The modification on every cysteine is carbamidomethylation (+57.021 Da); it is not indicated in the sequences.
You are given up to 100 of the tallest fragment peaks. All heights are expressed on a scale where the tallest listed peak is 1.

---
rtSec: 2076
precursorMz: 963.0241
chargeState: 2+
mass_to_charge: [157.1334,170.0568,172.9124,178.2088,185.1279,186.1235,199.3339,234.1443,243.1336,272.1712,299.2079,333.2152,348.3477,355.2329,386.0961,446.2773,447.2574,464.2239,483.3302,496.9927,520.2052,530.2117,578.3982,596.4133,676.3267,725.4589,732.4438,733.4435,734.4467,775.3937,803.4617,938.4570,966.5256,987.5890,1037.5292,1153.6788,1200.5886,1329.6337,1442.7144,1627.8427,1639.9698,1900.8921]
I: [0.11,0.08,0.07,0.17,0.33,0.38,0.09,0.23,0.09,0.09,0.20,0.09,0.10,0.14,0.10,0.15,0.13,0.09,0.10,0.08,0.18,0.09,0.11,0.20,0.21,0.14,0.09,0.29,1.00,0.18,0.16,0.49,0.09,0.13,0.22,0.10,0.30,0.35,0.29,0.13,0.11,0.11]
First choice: AIIGKLEYVYVNDNVSK (almost certain)
PTMs: none
Mass error: +1.6 ppm
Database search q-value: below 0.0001
Protein match: YD repeat-containing protein (Fjoh_1170, A5FKR2)
Position in protein: 165-181
Neutral mass: 1924.034 Da
Peak labels: a2 = 157.1334 | b2 = 185.1279 | internal GK = 186.1235 | y2 = 234.1443 | internal LE = 243.1336 | internal IGK = 299.2079 | y3 = 333.2152 | b4 = 355.2329 | y4 = 447.2574 | b5 = 483.3302 | b6-H2O = 578.3982 | b6 = 596.4133 | y6 = 676.3267 | b7 = 725.4589 | y7 = 775.3937 | y8 = 938.4570 | b9 = 987.5890 | y9 = 1037.5292 | y10 = 1200.5886 | y11 = 1329.6337 | y12 = 1442.7144 | y14 = 1627.8427

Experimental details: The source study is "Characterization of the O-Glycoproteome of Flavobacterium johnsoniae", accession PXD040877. Taxonomy: Flavobacterium johnsoniae UW101. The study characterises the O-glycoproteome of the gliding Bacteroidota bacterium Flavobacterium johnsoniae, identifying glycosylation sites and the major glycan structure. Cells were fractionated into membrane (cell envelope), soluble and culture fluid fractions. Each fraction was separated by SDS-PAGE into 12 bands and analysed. Sample details: strain: UW101; extract: SDS-PAGE gel bands, trypsin digest. The enzyme used for digestion was trypsin. Spectrometer: Orbitrap Fusion Lumos.